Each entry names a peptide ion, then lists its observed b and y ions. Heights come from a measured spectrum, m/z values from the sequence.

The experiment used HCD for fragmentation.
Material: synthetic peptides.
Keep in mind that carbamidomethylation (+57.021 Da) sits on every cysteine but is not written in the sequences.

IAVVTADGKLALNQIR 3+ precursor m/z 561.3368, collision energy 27
```text
175.119/30 = y1
185.128/450 = b2
284.197/220 = b3
288.203/10 = y2
383.265/40 = b4
416.262/10 = y3
484.313/10 = b5
506.817/100 = y9(2+)
530.305/70 = y4
564.330/110 = y10(2+)
599.849/220 = y11(2+)
643.389/70 = y5
650.373/969 = y12(2+)
699.907/889 = y13(2+)
714.426/110 = y6
749.441/999 = y14(2+)
784.960/509 = y15(2+)
827.510/110 = y7
855.493/20 = b9
1012.626/20 = y9
1127.653/20 = y10
1198.690/10 = y11
1299.738/10 = y12
```

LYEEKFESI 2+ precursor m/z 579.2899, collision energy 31
```text
132.102/340 = y1
219.134/390 = y2
277.155/519 = b2
406.197/70 = b3
495.245/40 = y4
513.743/30 = b8(2+)
522.748/40 = y8(2+)
623.340/340 = y5
752.383/380 = y6
810.403/90 = b6
881.425/999 = y7
939.446/140 = b7
1026.478/140 = b8
1044.488/350 = y8
```

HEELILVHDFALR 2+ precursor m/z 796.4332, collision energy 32
```text
175.119/170 = y1
267.109/999 = b2
288.203/20 = y2
359.240/50 = y3
379.701/20 = y6(2+)
396.151/400 = b3
429.235/20 = y7(2+)
506.309/559 = y4
509.235/579 = b4
543.783/30 = b9(2+)
617.317/30 = b10(2+)
621.336/150 = y5
622.320/450 = b5
652.835/20 = b11(2+)
727.904/90 = y12(2+)
735.404/220 = b6
758.394/539 = y6
834.472/110 = b7
857.463/539 = y7
970.547/879 = y8
1083.631/460 = y9
1086.558/70 = b9
1196.715/330 = y10
1325.758/599 = y11
1454.800/280 = y12
```

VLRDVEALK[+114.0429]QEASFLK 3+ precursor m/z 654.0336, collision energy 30
```text
147.113/270 = y1
213.160/40 = b2
260.197/140 = y2
356.703/40 = b6(2+)
369.261/30 = b3
392.222/60 = b7(2+)
407.265/80 = y3
411.721/40 = y7(2+)
448.764/20 = b8(2+)
484.288/90 = b4
494.297/160 = y4
532.790/470 = y8(2+)
565.334/260 = y5
569.833/170 = b9(2+)
583.356/100 = b5
589.332/160 = y9(2+)
624.851/90 = y10(2+)
633.862/50 = b10(2+)
689.372/30 = y11(2+)
694.377/509 = y6
698.383/60 = b11(2+)
712.399/400 = b6
733.902/30 = b12(2+)
777.418/40 = b13(2+)
783.436/799 = b7
822.436/849 = y7
850.952/70 = b14(2+)
874.471/60 = y14(2+)
896.520/999 = b8
907.494/40 = b15(2+)
931.013/30 = y15(2+)
1064.573/290 = y8
1138.658/110 = b9
1177.658/30 = y9
1248.695/30 = y10
```